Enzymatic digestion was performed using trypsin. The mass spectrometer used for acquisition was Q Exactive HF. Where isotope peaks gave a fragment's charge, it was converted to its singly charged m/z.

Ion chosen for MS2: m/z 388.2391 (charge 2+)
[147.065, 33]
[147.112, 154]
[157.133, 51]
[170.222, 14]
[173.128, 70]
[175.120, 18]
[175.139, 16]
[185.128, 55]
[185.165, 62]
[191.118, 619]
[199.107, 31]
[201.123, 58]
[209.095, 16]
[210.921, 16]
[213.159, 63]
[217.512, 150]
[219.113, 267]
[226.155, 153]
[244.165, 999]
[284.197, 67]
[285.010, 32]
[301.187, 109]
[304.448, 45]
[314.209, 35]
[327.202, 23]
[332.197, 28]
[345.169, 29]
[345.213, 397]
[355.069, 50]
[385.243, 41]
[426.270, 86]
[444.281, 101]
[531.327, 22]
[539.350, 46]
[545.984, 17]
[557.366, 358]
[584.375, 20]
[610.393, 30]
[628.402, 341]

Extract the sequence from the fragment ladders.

Precursor record: m/z 388.2391 | charge 2+ | neutral mass 774.464 Da.

Reading the y ions from the C-terminus, with water plus a proton (19.018) as the start:
y1 147.112: +128.094 = K
y2 244.165: +97.053 = P
y3 345.213: +101.048 = T
y4 444.281: +99.068 = V
y5 557.366: +113.085 = L/I
y6 628.402: +71.036 = A
Beyond the last y ion, up to the whole peptide (MH+): 147.07 = F

Beginning at a proton (1.007), read the b ions from the N-terminus:
b2 219.113: +218.106 = a gap that could be A + F
b3 332.197: +113.084 = L/I

Sequence matched: FALVTPK (theoretical mass 774.464 Da). The masses do not tell L from I, so that choice is not read from the ladders.

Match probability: 0.99
Annotation:
| m/z | ion |
|---|---|
| 147.112 | y1 |
| 157.133 | int AL-CO |
| 173.128 | int VT-CO |
| 185.128 | int AL |
| 185.165 | int LV-CO |
| 191.118 | a2 |
| 199.107 | int TP |
| 201.123 | int VT |
| 213.159 | int LV |
| 219.113 | b2 |
| 226.155 | y2-H2O |
| 244.165 | y2 |
| 284.197 | int ALV |
| 314.209 | int LVT |
| 327.202 | y3-H2O |
| 332.197 | b3 |
| 345.213 | y3 |
| 385.243 | int ALVT |
| 426.270 | y4-H2O |
| 444.281 | y4 |
| 539.350 | y5-H2O |
| 557.366 | y5 |
| 610.393 | y6-H2O |
| 628.402 | y6 |